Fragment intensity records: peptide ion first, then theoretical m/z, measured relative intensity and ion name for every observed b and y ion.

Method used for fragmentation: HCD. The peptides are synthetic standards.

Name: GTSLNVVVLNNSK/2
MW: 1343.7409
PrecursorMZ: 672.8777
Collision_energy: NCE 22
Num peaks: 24
147.113 2 y1
159.076 2 b2
234.145 3 y2
246.108 3 b3
348.188 6 y3
359.193 7 b4
462.231 25 y4
473.235 7 b5
493.785 2 y9^2+
550.327 4 y10^2+
572.304 26 b6
575.315 34 y5
593.843 5 y11^2+
671.372 15 b7
674.383 58 y6
770.441 13 b8
773.452 100 y7
872.520 29 y8
883.525 8 b9
986.563 47 y9
997.568 2 b10
1099.647 4 y10
1111.611 2 b11
1186.679 4 y11

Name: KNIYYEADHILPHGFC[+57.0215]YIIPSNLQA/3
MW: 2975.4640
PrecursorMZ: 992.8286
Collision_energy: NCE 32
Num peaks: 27
218.114 90 y2
243.145 16 b2
331.198 22 y3
356.229 27 b3
406.203 6 b6^2+
445.241 4 y4
519.293 22 b4
532.273 2 y5
567.764 18 b9^2+
624.306 8 b10^2+
629.325 100 y6
680.848 8 b11^2+
682.356 12 b5
742.409 12 y7
797.904 8 b13^2+
811.398 8 b6
826.415 10 b14^2+
882.436 6 b7
899.949 14 b15^2+
979.965 18 b16^2+
997.463 27 b8
1061.496 39 b17^2+
1118.038 51 b18^2+
1134.521 12 b9
1174.580 33 b19^2+
1247.605 12 b10
1360.690 8 b11

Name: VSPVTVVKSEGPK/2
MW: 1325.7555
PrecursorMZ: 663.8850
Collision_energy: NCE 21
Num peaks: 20
147.113 2 y1
187.108 3 b2
284.160 1 b3
301.187 4 y3
383.229 3 b4
430.230 1 y4
472.774 2 y9^2+
484.277 3 b5
517.262 3 y5
570.835 100 y11^2+
583.345 3 b6
614.351 14 y12^2+
645.357 4 y6
682.413 2 b7
744.425 6 y7
810.508 1 b8
843.493 5 y8
944.541 9 y9
1026.583 2 b10
1140.662 4 y11

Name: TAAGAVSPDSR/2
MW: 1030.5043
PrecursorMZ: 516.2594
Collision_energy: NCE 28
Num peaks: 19
173.092 65 b2
175.119 1 y1
244.129 23 b3
262.151 25 y2
301.151 12 b4
330.669 3 y6^2+
366.188 3 y7^2+
372.188 22 b5
430.217 13 y9^2+
465.736 2 y10^2+
471.256 10 b6
474.231 26 y4
558.288 2 b7
561.263 100 y5
660.331 76 y6
731.368 22 y7
770.368 1 b9
788.390 79 y8
859.427 86 y9

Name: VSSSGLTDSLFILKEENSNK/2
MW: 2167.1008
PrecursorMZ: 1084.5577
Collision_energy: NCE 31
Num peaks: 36
147.113 9 y1
187.108 20 b2
261.156 27 y2
348.188 30 y3
418.193 14 b5
462.231 32 y4
531.277 14 b6
591.273 33 y5
611.327 5 y10^2+
632.325 10 b7
720.316 57 y6
747.352 16 b8
819.423 17 y14^2+
834.384 7 b9
848.411 86 y7
875.965 9 y15^2+
904.475 19 y16^2+
947.468 9 b10
947.991 14 y17^2+
961.495 100 y8
991.507 26 y18^2+
1035.023 24 y19^2+
1074.579 55 y9
1094.536 9 b11
1207.620 7 b12
1221.647 75 y10
1320.705 4 b13
1334.731 20 y11
1421.763 40 y12
1536.790 29 y13
1577.842 5 b15
1637.838 43 y14
1706.885 6 b16
1750.922 4 y15
1807.944 5 y16
1894.976 3 y17

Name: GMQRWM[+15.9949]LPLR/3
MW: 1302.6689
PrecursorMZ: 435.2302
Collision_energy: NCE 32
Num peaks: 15
175.119 39 y1
189.069 11 b2
193.132 6 y3^2+
288.203 8 y2
385.256 74 y3
403.675 3 b6^2+
473.229 6 b4
494.281 23 y7^2+
498.340 24 y4
558.311 100 y8^2+
623.831 2 y9^2+
645.375 5 y5
659.308 5 b5
806.344 5 b6
831.455 5 y6

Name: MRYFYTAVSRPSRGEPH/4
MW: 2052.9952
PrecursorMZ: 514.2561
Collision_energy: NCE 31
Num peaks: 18
156.077 48 y1
253.130 43 y2
288.149 5 b2
398.211 5 y11^3+
431.699 5 b6^2+
431.893 10 y12^3+
451.212 5 b3
511.760 10 y9^2+
561.294 29 y10^2+
595.295 5 y5
596.813 57 y11^2+
598.281 43 b4
601.298 100 b15^3+
633.649 52 b16^3+
638.319 5 b10^2+
647.337 71 y12^2+
728.868 19 y13^2+
761.344 19 b5

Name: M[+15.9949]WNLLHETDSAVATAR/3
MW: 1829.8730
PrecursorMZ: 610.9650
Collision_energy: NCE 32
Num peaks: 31
175.119 20 y1
246.156 7 y2
259.158 3 y5^2+
334.122 22 b2
347.204 31 y3
406.200 6 b6^2+
418.241 100 y4
448.165 12 b3
470.721 5 b7^2+
517.309 71 y5
521.245 4 b8^2+
561.249 14 b4
578.758 10 b9^2+
579.281 55 y11^2+
588.346 30 y6
622.274 8 b10^2+
635.823 15 y12^2+
657.793 3 b11^2+
674.333 9 b5
675.378 46 y7
692.365 12 y13^2+
749.386 31 y14^2+
790.405 35 y8
811.392 3 b6
842.426 16 y15^2+
891.453 54 y9
940.435 3 b7
1020.496 42 y10
1157.555 18 y11
1270.639 4 y12
1314.578 4 b11

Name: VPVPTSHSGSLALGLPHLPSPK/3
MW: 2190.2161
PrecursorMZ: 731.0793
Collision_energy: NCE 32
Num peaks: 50
147.113 6 y1
197.128 77 b2
244.166 29 y2
296.197 23 b3
331.198 6 y3
339.700 7 y6^2+
388.227 47 y7^2+
393.250 1 b4
428.250 57 y4
431.725 1 b9^2+
444.769 4 y8^2+
473.279 4 y9^2+
475.241 16 b10^2+
529.821 3 y10^2+
531.783 20 b11^2+
541.334 19 y5
565.340 2 y11^2+
567.301 26 b12^2+
623.843 4 b13^2+
652.354 14 b14^2+
678.393 11 y6
708.896 1 b15^2+
718.388 2 b7
737.425 2 y15^2+
757.422 5 b16^2+
775.446 100 y7
805.420 1 b8
805.954 4 y16^2+
825.952 5 b17^2+
849.470 6 y17^2+
862.442 2 b9
882.494 3 b18^2+
888.530 7 y8
899.994 4 y18^2+
931.020 2 b19^2+
945.552 49 y9
948.521 53 y19^2+
974.536 3 b20^2+
998.055 8 y20^2+
1046.581 6 y21^2+
1058.636 20 y10
1062.558 4 b11
1129.673 14 y11
1133.595 11 b12
1242.757 2 y12
1246.679 2 b13
1303.700 9 b14
1386.810 3 y14
1416.785 8 b15
1473.842 5 y15

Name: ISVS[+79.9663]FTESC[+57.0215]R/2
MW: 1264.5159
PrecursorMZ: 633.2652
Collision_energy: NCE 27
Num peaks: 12
175.119 46 y1
201.123 57 b2
335.150 8 y2
422.182 41 y3
533.207 27 y8^2+
551.224 40 y4
576.723 30 y9^2+
652.272 100 y5
799.340 48 y6
966.339 93 y7
1065.407 24 y8
1152.439 46 y9

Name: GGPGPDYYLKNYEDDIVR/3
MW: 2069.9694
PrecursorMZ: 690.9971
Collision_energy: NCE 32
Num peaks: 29
115.050 6 b2
175.119 30 y1
212.103 17 b3
269.124 35 b4
274.187 8 y2
387.271 39 y3
455.219 3 y7^2+
502.298 34 y4
524.759 6 b10^2+
576.288 32 y9^2+
581.780 4 b11^2+
617.325 47 y5
632.830 15 y10^2+
663.312 2 b12^2+
714.362 17 y11^2+
746.368 62 y6
795.894 43 y12^2+
853.407 17 y13^2+
901.933 67 y14^2+
909.431 69 y7
920.415 4 b9
930.444 99 y15^2+
978.971 14 y16^2+
1023.474 100 y8
1048.510 2 b10
1151.569 46 y9
1162.553 4 b11
1264.653 26 y10
1427.717 10 y11

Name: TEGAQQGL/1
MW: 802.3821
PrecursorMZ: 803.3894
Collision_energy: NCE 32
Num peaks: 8
189.123 43 y2
231.098 65 b2
288.119 100 b3
317.182 53 y3
359.156 85 b4
445.241 34 y4
487.215 54 b5
615.273 36 b6

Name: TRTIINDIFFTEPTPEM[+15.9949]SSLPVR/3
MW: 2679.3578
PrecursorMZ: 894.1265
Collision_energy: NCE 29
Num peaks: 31
175.119 9 y1
371.240 25 y3
407.725 4 b7^2+
464.267 6 b8^2+
472.288 3 b4
484.324 3 y4
516.263 70 y9^2+
537.801 6 b9^2+
566.787 6 y10^2+
571.356 4 y5
585.372 6 b5
615.313 49 y11^2+
658.388 6 y6
661.859 4 b11^2+
805.424 9 y7
814.442 36 b7
927.526 42 b8
934.466 6 y8
1031.519 43 y9
1048.504 3 y18^2+
1055.512 3 b18^2+
1074.594 49 b9
1132.567 7 y10
1221.663 18 b10
1229.620 100 y11
1322.710 7 b11
1358.662 7 y12
1451.753 43 b12
1459.710 9 y13
1606.778 4 y14
1649.853 6 b14

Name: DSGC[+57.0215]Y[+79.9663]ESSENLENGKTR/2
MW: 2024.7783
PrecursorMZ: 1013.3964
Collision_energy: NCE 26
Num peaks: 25
175.119 9 y1
276.167 14 y2
404.262 1 y3
420.118 2 b4
461.283 13 y4
575.326 22 y5
663.148 9 b5
704.369 24 y6
792.191 17 b6
803.841 13 y13^2+
817.453 12 y7
879.223 8 b7
883.856 15 y14^2+
912.367 67 y15^2+
931.496 25 y8
955.883 100 y16^2+
1060.538 13 y9
1095.297 7 b9
1147.570 18 y10
1209.340 6 b10
1234.602 27 y11
1322.424 11 b11
1363.645 13 y12
1451.467 6 b12
1565.510 2 b13